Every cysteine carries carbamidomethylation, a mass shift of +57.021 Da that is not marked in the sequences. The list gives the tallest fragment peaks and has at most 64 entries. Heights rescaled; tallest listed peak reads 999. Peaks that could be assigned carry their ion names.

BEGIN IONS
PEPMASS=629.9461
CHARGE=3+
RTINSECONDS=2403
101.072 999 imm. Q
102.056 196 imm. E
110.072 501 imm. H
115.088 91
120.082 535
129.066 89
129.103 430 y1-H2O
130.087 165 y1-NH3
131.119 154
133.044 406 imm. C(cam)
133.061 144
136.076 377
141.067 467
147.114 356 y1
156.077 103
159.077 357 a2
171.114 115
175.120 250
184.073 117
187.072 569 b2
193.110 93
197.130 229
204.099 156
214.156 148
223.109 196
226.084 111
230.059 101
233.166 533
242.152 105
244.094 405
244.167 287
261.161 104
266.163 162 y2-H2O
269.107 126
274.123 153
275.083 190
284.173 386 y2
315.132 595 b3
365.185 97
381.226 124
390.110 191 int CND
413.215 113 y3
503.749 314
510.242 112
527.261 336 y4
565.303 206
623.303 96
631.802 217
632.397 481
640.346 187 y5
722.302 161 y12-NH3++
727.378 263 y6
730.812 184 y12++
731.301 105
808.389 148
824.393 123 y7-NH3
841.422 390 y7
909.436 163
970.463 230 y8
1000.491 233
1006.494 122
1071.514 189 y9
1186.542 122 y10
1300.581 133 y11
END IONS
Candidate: ADQLCNDTENSLNEHK
Certainty: 99%
Calculated monoisotopic mass: 1886.8065 Da
Explained intensity: 50%
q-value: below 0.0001
Protein: Heat shock protein SSC1, mitochondrial (SSC1, P83784)
Order taken from the database: A1-D2

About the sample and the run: Sample origin: Candida albicans. Experimental condition: material: isolated mitochondria; extract: FASP trypsin digest. The peptides result from digestion with trypsin. The mass spectrometer used was LTQ Orbitrap Elite, with HCD as the fragmentation method.